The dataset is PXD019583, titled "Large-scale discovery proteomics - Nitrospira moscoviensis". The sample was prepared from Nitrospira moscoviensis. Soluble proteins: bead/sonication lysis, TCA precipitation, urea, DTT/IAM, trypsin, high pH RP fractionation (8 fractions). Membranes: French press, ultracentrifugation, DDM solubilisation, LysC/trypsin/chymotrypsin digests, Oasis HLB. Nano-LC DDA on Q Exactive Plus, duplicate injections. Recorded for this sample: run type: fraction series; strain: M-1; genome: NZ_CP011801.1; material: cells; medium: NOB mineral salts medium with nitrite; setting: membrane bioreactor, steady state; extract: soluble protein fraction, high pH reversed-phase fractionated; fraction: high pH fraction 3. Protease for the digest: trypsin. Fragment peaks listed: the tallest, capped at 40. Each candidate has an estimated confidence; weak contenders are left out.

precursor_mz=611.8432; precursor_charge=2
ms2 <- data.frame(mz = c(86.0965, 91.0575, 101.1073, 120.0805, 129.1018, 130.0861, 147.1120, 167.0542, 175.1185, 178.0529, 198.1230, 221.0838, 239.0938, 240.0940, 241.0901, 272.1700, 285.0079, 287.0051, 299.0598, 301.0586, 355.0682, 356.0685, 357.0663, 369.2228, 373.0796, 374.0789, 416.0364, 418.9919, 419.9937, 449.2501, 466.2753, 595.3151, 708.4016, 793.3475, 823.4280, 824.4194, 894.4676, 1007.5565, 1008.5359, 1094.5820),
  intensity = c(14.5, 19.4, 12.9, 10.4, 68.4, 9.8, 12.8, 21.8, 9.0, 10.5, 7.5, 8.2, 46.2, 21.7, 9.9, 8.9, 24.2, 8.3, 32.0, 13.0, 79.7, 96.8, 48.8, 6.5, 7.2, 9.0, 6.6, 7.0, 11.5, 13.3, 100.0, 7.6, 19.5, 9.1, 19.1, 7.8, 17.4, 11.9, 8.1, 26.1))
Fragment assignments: {"175.1185": "y1+ +R", "272.1700": "y2+ +P", "369.2228": "y3+ +P", "466.2753": "y4+ +P", "595.3151": "y5+ +E", "708.4016": "y6+ +L", "823.4280": "y7+ +D", "894.4676": "y8+ +A", "1007.5565": "y9+ +L", "1094.5820": "y10+ +S", "449.2501": "y4-NH3+", "198.1230": "b2-H2O+", "101.1073": "a1+", "86.0965": "immonium L/I"}
Matches: {"KSLADLEPPPR": "99%"}
Modified residues: none | Molecular formula: C54H91N15O17 | Precursor error: +0.1 ppm | Bond coverage: 10 of 10 | From protein: Transcriptional regulator, LuxR family (NITMOv2_4457, A0A0K2GIR6)